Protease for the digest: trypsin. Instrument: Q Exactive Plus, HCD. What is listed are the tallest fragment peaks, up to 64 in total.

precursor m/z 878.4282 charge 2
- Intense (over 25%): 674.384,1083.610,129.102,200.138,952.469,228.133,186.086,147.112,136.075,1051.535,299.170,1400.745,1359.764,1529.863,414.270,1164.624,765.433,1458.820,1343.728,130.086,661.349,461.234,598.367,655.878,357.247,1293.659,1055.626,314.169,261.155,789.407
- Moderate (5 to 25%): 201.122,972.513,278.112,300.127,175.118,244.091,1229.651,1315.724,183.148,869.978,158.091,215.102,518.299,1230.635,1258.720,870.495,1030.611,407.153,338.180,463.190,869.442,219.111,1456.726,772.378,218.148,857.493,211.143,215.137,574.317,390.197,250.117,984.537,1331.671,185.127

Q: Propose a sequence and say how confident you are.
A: {"NANYEIVYQSLAEGGK": "99%"}

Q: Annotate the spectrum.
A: 129.102 (y(1)-H2O), 130.086 (y(1)-NH3), 136.075 (immonium Y), 147.112 (y(1)), 158.091 (a(2)), 186.086 (b(2)), 244.091 (int EGG), 261.155 (y(3)), 300.127 (b(3)), 314.169 (int LAE), 390.197 (y(4)), 407.153 (int NYE), 461.234 (y(5)), 463.190 (b(4)), 574.317 (y(6)), 661.349 (y(7)), 772.378 (y(8)-NH3), 789.407 (y(8)), 952.469 (y(9)), 1051.535 (y(10)), 1164.624 (y(11)), 1293.659 (y(12)), 1456.726 (y(13))

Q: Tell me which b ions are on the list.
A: b2, b3 and b4.

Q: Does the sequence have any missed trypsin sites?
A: No, none.